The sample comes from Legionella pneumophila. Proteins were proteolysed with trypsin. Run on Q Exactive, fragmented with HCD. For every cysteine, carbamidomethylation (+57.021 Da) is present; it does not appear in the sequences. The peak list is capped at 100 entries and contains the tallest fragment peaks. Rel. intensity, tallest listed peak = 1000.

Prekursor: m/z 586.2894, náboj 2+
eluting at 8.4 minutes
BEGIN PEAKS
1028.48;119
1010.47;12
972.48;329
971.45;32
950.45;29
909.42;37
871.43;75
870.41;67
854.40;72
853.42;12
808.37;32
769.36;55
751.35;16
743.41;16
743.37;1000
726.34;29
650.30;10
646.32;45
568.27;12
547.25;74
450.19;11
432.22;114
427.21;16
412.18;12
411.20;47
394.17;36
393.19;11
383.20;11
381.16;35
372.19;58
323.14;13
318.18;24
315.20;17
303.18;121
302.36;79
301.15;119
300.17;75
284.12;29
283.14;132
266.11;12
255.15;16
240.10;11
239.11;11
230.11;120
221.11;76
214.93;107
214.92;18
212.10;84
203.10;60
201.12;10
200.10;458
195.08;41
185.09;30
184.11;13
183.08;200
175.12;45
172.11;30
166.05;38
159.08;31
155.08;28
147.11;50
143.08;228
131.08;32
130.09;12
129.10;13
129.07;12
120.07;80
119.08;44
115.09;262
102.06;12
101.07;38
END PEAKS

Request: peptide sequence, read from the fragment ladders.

In neutral form, the 2+ precursor at m/z 586.2894 has a mass of 1170.564 Da.

The y ladder begins at 19.018 (water plus a proton) and is read from the C-terminus:
y1 175.12: +156.10 = R
y2 303.18: +128.06 = Q
y3 432.22: +129.04 = E
y4 547.25: +115.03 = D
y5 646.32: +99.07 = V
y6 743.37: +97.05 = P
y7 871.43: +128.06 = Q
y8 972.48: +101.05 = T
Going from the last y ion to the whole peptide (MH+): 199.09 = a gap (could be A + Q, in either order)

b series, reading in from the N-terminus, initial value a proton (1.007):
b2 200.10: +199.09 = a gap (could be A + Q, in either order)
b3 301.15: +101.05 = T

These steps get as far as [199.09]TQPVDEQR, leaving the gaps open.

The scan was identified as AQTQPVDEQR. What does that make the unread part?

AQ weighs 199.096, for the gap of 199.09.
Peptide mass: 1170.563 Da (calculated).

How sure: 0.99
Labelled peaks:
175.12 → y1
303.18 → y2
432.22 → y3
547.25 → y4
646.32 → y5
743.37 → y6
372.19 → y6++
871.43 → y7
972.48 → y8
200.10 → b2
301.15 → b3
726.34 → y6-NH3
853.42 → y7-H2O
854.40 → y7-NH3
427.21 → y7-H2O++
183.08 → b2-NH3
283.14 → b3-H2O
284.12 → b3-NH3
411.20 → b4-H2O
412.18 → b4-NH3
172.11 → a2
212.10 → int(QT-H2O)
230.11 → int(QT)
101.07 → imm. Q
102.06 → imm. E